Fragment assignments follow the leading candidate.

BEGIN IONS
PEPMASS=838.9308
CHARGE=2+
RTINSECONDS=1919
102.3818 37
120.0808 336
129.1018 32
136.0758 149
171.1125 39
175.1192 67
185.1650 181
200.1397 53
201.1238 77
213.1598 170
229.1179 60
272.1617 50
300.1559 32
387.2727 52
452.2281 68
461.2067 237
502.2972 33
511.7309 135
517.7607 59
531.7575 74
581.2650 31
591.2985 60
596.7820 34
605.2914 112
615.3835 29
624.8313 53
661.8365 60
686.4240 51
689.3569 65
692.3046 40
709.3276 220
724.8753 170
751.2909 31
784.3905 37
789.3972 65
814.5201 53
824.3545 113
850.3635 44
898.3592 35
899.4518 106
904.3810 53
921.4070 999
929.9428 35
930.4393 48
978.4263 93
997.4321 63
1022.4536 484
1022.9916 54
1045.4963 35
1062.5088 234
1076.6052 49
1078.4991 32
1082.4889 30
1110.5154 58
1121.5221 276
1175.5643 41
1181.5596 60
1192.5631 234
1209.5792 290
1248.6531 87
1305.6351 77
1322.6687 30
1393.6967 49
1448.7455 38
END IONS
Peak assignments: y1 (175.1192); y3 (387.2727); y4 (502.2972); y5 (615.3835); y6 (686.4240); y7 (814.5201); y9 (1076.6052); y11 (1248.6531); y11^2+ (624.8313); y12^2+ (689.3569); y13 (1448.7455); y13^2+ (724.8753); y14^2+ (789.3972); b2 (229.1179); b3 (300.1559); b11 (1175.5643); a2 (201.1238); a3 (272.1617); immonium F (120.0808)
Putative IDs: {"VEAEGDFDKAIDVLR": "almost certain, 99%"}
Formula: C73H117N19O26
Mass error: +3.2 ppm
Backbone bonds with an ion: 11 of 14
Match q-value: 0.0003
Precursor neutral mass: 1675.847 Da
Residues the ladder does not order: G5-D6, F7-D8, V13-L14

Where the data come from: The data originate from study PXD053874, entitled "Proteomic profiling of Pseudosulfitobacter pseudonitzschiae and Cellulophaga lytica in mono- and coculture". Organisms in this study: Cellulophaga lytica and Pseudosulfitobacter pseudonitzschiae. The digest was prepared with trypsin. Fragmentation by HCD; spectra measured on Orbitrap Exploris 480.